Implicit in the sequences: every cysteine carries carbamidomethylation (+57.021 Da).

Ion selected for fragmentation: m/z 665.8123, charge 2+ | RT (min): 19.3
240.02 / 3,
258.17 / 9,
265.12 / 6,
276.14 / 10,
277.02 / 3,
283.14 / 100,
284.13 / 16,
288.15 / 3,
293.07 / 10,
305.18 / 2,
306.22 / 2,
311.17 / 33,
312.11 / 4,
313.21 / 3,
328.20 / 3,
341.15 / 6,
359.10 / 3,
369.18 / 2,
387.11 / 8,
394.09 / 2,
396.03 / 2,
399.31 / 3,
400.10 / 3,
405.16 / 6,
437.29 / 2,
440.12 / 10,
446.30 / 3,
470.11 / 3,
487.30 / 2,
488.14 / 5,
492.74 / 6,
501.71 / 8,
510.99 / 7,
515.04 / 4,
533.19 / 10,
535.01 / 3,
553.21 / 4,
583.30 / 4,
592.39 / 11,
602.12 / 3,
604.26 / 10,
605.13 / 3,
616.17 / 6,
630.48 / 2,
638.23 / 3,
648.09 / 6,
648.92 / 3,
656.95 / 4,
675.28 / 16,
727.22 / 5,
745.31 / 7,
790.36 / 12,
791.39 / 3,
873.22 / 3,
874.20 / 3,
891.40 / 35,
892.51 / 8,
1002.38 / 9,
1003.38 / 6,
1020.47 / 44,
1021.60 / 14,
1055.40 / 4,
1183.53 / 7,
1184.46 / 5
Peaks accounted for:
m/z 276.14: y2 +EK
m/z 405.16: y3 +E
m/z 533.19: y4 +K
m/z 604.26: y5 +A
m/z 675.28: y6 +A
m/z 790.36: y7 +D
m/z 891.40: y8 +T
m/z 446.30: y8^2
m/z 1020.47: y9 +E
m/z 1183.53: y10 +Y
m/z 592.39: y10^2
m/z 311.17: b2 +FY
m/z 440.12: b3 +E
m/z 727.22: b6 +TDA
m/z 1055.40: b9 +AKE
m/z 1184.46: b10 +E
m/z 258.17: y2-18
m/z 1002.38: y9-18
m/z 501.71: y9-18^2
m/z 293.07: b2-18
m/z 638.23: b5-18
m/z 283.14: a2
m/z 605.13: y5+i
m/z 791.39: y7+i
m/z 892.51: y8+i
m/z 1021.60: y9+i
Proposed peptide: FYETDAAKEEK 99%
PTMs: none
Elemental formula: C59H87N13O22
Calculated mass: 1329.6089 Da
Explained intensity: 71%
Taxon: Bacillus subtilis
Measured neutral mass: 1329.610 Da

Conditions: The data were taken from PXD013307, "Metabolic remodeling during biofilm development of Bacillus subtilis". Sample origin: Bacillus subtilis subsp. subtilis NCIB 3610 = ATCC 6051 = DSM 10. The enzyme used for digestion was trypsin. Fragmented by HCD. The fragment scans are low resolution (about ±0.5 m/z).